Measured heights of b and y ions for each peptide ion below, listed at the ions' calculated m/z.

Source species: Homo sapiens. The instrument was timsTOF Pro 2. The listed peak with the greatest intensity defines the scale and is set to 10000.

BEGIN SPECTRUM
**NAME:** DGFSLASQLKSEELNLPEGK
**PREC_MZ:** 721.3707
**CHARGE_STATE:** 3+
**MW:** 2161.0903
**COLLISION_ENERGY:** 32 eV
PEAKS
320.124 9272 b3
430.230 10000 y4
742.901 4895 y13^2
786.417 8960 y14^2
821.936 8438 y15^2
878.478 7290 y16^2
919.452 4480 b9
921.994 3958 y17^2
END SPECTRUM

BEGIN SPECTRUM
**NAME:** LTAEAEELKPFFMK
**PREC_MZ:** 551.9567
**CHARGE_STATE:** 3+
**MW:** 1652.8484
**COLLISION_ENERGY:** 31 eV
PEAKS
278.153 6719 y2
399.223 9702 y6^2
415.219 5747 b4
425.222 3806 y3
520.286 5298 y8^2
572.290 7163 y4
584.807 5000 y9^2
615.298 6045 b6
620.326 2910 y10^2
669.343 10000 y5
684.847 4031 y11^2
720.366 7759 y12^2
744.341 7983 b7
770.889 4180 y13^2
797.438 6938 y6
910.522 3582 y7
1039.564 5073 y8
1168.607 3208 y9
1229.641 4626 b11
1239.644 5972 y10
END SPECTRUM

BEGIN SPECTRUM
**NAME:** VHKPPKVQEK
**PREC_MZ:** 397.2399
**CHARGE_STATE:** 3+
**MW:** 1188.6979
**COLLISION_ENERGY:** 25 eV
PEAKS
237.135 4695 b2
276.155 9390 y2
344.219 1021 b6^2
364.719 10000 y6^2
393.753 6733 b7^2
404.214 5713 y3
413.245 9590 y7^2
477.293 6733 y8^2
503.282 7144 y4
631.377 5410 y5
728.430 8672 y6
825.483 8569 y7
953.578 6938 y8
END SPECTRUM

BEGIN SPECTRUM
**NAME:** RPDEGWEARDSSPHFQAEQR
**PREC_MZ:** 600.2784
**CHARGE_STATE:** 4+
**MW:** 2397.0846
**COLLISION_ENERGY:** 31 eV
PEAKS
303.178 2576 y2
369.188 2827 b3
371.169 6162 b6^2
389.696 2273 y6^2
432.220 3435 y3
435.691 1970 b7^2
498.231 2981 b4
503.257 3435 y4
506.752 5908 y8^2
550.268 1818 y9^2
555.252 5605 b5
606.773 4697 b10^2
631.316 6465 y5
650.289 7021 b11^2
651.297 2778 y11^2
693.805 6919 b12^2
741.331 2273 b6
742.332 2273 b13^2
778.384 10000 y6
810.861 4546 b14^2
829.388 454 y14^2
870.374 2474 b7
884.395 3738 b15^2
915.443 1010 y7
941.411 1515 b8
1012.496 3586 y8
1015.459 1869 y17^2
END SPECTRUM

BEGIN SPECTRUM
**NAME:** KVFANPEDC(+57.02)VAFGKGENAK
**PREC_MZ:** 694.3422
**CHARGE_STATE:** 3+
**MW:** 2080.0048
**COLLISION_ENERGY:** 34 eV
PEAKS
375.239 4121 b3
425.725 6758 y8^2
451.224 6001 b8^2
461.235 1840 y4
461.243 2321 y9^2
510.777 2561 y10^2
518.257 3081 y5
531.240 2639 b9^2
560.319 2159 b5
580.774 1840 b10^2
590.793 2681 y11^2
646.352 3521 y6
648.306 2440 y12^2
703.373 6602 y7
761.354 2200 y14^2
786.414 5122 b7
818.375 3201 y15^2
850.442 6440 y8
853.894 3000 y16^2
901.441 1960 b8
921.479 10000 y9
927.428 7241 y17^2
932.438 3640 b17^2
976.962 840 y18^2
1020.547 3000 y10
1061.472 1880 b9
1160.541 4561 b10
1180.578 400 y11
1231.578 2839 b11
1295.605 520 y12
1521.700 400 y14
END SPECTRUM

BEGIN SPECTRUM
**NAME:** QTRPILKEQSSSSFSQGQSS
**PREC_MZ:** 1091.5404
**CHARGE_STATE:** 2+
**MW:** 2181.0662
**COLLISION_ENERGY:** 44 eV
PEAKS
593.253 2222 y6
596.352 3333 b5
709.436 7407 b6
740.321 10000 y7
827.353 2407 y8
837.531 3889 b7
1001.417 5093 y10
1094.632 5093 b9
1268.696 2593 b11
END SPECTRUM

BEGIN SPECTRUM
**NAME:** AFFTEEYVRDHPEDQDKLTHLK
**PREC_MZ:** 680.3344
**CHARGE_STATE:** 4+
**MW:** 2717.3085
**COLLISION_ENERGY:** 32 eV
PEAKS
260.197 1681 y2
366.181 4424 b3
397.256 7788 y3
427.758 3540 y7^2
467.229 7256 b4
498.303 7964 y4
549.301 974 y9^2
596.271 797 b5
611.388 4336 y5
613.822 5928 y10^2
662.349 6016 y11^2
730.878 5928 y12^2
739.482 4514 y6
788.392 5664 y13^2
854.509 4160 y7
866.442 6016 y14^2
915.977 8760 y15^2
982.568 797 y8
1062.029 5132 y17^2
1097.595 3186 y9
1126.551 10000 y18^2
1177.075 5132 y19^2
1226.638 4690 y10
1323.690 3362 y11
END SPECTRUM

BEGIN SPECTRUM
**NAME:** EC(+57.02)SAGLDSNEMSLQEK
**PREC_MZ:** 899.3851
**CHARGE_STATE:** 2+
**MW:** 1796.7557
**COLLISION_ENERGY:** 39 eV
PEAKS
276.155 4631 y2
290.081 6309 b2
377.113 2886 b3
404.214 4900 y3
448.150 5703 b4
505.171 10000 b5
517.298 4766 y4
604.330 6108 y5
618.255 5571 b6
733.282 4966 b7
735.371 6846 y6
820.314 2686 b8
864.413 2214 y7
934.357 1208 b9
978.456 2751 y8
1063.400 1544 b10
1065.488 4294 y9
1180.515 4563 y10
1194.440 739 b11
1293.599 2080 y11
1350.621 1812 y12
1421.658 2617 y13
1522.615 3154 b14
END SPECTRUM

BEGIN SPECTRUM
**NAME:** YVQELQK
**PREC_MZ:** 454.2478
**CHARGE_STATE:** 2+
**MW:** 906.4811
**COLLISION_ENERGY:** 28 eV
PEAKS
263.139 8096 b2
388.255 10000 y3
391.198 6904 b3
517.298 10000 y4
645.357 9761 y5
744.425 7383 y6
END SPECTRUM

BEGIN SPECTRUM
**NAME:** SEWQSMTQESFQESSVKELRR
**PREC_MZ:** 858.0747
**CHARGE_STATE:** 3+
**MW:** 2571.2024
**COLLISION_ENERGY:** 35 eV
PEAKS
403.161 8389 b3
531.220 5337 b4
552.312 7290 y9^2
618.252 2542 b5
689.875 6357 y11^2
733.392 6104 y12^2
749.292 7119 b6
797.913 7456 y13^2
861.942 6523 y14^2
912.466 3052 y15^2
977.986 7036 y16^2
978.399 5933 b8
1021.502 9409 y17^2
1085.531 2542 y18^2
1178.571 3728 y19^2
1199.553 10000 b20^2
END SPECTRUM

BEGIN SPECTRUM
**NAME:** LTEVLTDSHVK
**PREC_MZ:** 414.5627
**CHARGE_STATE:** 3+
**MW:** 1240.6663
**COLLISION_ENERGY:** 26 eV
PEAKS
383.240 3582 y3
443.250 8281 b4
470.272 4031 y4
564.798 6719 y10^2
585.299 4329 y5
686.347 10000 y6
799.431 10000 y7
898.499 5522 y8
END SPECTRUM

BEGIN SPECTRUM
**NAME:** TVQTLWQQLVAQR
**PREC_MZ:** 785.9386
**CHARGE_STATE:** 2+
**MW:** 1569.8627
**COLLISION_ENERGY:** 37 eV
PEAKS
329.182 3447 b3
374.215 6206 y3
430.230 7012 b4
473.283 6436 y4
543.314 4827 b5
586.367 5518 y5
714.426 10000 y6
729.393 2644 b6
842.484 9194 y7
857.452 6206 b7
1028.564 9082 y8
1098.594 1035 b9
1141.648 2988 y9
1242.695 3794 y10
1370.754 4482 y11
END SPECTRUM